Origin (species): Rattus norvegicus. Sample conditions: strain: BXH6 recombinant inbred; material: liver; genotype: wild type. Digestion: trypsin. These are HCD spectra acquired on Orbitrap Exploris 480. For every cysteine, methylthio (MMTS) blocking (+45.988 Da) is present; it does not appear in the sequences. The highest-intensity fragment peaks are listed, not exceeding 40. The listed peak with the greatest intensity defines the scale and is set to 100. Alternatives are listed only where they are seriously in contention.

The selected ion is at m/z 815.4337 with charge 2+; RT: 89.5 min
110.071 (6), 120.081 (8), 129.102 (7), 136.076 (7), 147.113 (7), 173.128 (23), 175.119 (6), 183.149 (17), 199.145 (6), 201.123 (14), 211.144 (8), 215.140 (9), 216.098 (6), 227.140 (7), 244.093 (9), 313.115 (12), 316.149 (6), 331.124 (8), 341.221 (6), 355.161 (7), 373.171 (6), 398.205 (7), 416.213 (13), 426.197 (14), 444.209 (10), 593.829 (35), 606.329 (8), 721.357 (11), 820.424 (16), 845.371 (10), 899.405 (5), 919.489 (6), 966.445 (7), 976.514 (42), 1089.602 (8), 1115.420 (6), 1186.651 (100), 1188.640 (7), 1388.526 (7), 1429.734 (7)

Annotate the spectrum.
129.10 is y1-H2O; 147.11 is y1; 173.13 is a2; 183.15 is internal PI-CO; 199.15 is internal VV; 201.12 is b2; 211.14 is internal PI; 216.10 is internal QS; 244.09 is internal DQ; 313.12 is internal DQS-H2O; 316.15 is b3; 331.12 is internal DQS; 355.16 is b4-H2O; 373.17 is b4; 416.21 is a5; 426.20 is b5-H2O; 444.21 is b5; 593.83 is y11++; 606.33 is y5; 721.36 is y6; 820.42 is y7; 919.49 is y8; 976.51 is y9; 1089.60 is y10; 1186.65 is y11; 1429.73 is y14

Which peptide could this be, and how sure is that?
SLDGAPIGVVDQSLMK
How sure: near certain, 99%

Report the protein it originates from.
Erythrocyte membrane protein band 4.1-like 2 (Epb41l2, A0A0G2K162), residues 545 to 560.